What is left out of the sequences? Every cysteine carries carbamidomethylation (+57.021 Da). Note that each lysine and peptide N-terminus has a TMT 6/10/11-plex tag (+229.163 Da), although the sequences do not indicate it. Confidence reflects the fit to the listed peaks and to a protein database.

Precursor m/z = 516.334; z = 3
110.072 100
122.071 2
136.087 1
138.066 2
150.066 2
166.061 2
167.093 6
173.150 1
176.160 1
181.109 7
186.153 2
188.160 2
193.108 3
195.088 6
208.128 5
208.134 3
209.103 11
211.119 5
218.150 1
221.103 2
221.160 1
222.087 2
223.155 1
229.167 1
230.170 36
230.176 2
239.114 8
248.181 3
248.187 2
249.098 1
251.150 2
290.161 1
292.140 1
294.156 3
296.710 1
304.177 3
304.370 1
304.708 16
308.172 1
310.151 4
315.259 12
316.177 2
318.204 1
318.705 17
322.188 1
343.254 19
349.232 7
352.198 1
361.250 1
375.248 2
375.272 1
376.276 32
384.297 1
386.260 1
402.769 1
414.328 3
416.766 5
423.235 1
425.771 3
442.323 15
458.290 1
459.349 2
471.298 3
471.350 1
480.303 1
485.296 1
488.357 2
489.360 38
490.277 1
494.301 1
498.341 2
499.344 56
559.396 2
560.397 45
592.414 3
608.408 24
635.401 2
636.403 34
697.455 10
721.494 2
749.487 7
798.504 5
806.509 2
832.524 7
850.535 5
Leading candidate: IVGHLTHALK [0.99]
Modified residues: only the fixed ones | Elemental formula: C66[13C]8H125N17[15N]2O16 | Cleavages seen: 9 of 9 | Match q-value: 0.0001 | Protein match: Acetyl-CoA acetyltransferase, mitochondrial (ACAT1, P24752) | Location: 394-403 | Protein's organism: Homo sapiens | Observed mass: 1545.980 Da
What each peak is: 376.276: y(1), 489.360: y(2), 560.397: y(3), 697.455: y(4), 349.232: y(4)++, 798.504: y(5), 343.254: b(1), 442.323: b(2), 499.344: b(3), 636.403: b(4), 318.705: b(4)++, 749.487: b(5), 375.248: b(5)++, 850.535: b(6), 425.771: b(6)++, 494.301: b(7)++, 832.524: b(6)-H2O, 416.766: b(6)-H2O++, 485.296: b(7)-H2O++, 315.259: a(1), 414.328: a(2), 471.350: a(3), 608.408: a(4), 721.494: a(5), 167.093: internal GH-CO, 181.109: internal HA-CO, 195.088: internal GH, 209.103: internal HA, 211.119: internal TH-CO, 221.103: internal TH-H2O, 223.155: internal HL-CO, 239.114: internal TH, 251.150: internal HL, 292.140: internal THA-H2O, 294.156: internal VGH, 308.172: internal GHL, 310.151: internal THA, 322.188: internal HAL, 352.198: internal HLT, 423.235: internal LTHA, 110.072: immonium H, 230.170: intact tag

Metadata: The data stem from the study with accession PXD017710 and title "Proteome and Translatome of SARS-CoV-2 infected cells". This sample is of Homo sapiens origin. Sample details: run type: fraction series; material: cells; fraction: 8. The digesting enzyme was trypsin. Spectra from Q Exactive HF, fragmentation method HCD.